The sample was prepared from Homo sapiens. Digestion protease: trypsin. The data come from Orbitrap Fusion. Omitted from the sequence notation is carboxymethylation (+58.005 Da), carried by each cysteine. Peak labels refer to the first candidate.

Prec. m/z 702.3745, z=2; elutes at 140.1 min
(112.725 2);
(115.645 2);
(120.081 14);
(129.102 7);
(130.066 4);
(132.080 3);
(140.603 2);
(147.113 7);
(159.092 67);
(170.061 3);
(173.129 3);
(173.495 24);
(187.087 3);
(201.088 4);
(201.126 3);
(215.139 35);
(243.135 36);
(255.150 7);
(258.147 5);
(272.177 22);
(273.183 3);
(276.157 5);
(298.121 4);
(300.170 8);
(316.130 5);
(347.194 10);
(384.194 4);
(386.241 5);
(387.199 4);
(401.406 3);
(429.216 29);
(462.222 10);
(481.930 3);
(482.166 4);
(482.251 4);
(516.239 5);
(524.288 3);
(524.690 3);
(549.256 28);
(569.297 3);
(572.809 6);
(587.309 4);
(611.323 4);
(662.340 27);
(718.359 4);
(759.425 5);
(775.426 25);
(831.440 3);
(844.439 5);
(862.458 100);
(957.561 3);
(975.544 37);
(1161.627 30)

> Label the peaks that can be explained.
147.113	y1+ +K
276.157	y2+ +E
347.194	y3+ +A
462.222	y4+ +D
549.256	y5+ +S
662.340	y6+ +L
775.426	y7+ +L
862.458	y8+ +S
975.544	y9+ +L
1161.627	y10+ +W
243.135	b2+ +LE
429.216	b3+ +W
129.102	y1-H2O+
258.147	y2-H2O+
844.439	y8-H2O+
572.809	y10-NH3++
524.288	b4-H2O+
611.323	b5-H2O+
215.139	a2+
173.129	int(LS-CO)
201.088	int(AE)
201.126	int(LS)
272.177	int(WL-CO)
298.121	int(EW-H2O)
300.170	int(WL)
316.130	int(EW)
159.092	immonium W

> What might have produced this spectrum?
LEWLSLLSDAEK (high)

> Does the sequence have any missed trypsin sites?
No.

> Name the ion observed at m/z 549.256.
m/z 549.256 is due to y5+, that is, the last 5 residues (SDAEK), charge 1+.